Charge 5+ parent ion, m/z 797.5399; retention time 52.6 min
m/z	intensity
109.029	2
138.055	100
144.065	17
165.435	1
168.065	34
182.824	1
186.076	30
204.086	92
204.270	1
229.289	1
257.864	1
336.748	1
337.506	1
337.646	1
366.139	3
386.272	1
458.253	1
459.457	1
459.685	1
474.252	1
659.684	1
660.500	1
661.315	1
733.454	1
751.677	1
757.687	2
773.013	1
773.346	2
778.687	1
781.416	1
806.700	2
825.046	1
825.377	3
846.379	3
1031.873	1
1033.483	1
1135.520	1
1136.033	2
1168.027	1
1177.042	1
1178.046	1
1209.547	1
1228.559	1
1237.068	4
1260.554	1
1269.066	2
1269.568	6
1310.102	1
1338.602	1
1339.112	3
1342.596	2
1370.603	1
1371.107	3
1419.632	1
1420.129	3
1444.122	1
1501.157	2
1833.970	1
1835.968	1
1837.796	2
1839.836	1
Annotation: no ion series assigned
What it could be: unidentified
Measured neutral mass: 3982.663 Da

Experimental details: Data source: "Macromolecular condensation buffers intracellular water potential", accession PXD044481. Sample species: Mus musculus. Conditions of this sample: material: primary lung fibroblasts; tmt channels: control, hypoosmotic, hyperosmotic, low temperature, high temperature (duplicates) mixed in one run. Proteolysis was carried out with trypsin. Data were collected with HCD fragmentation on Q Exactive.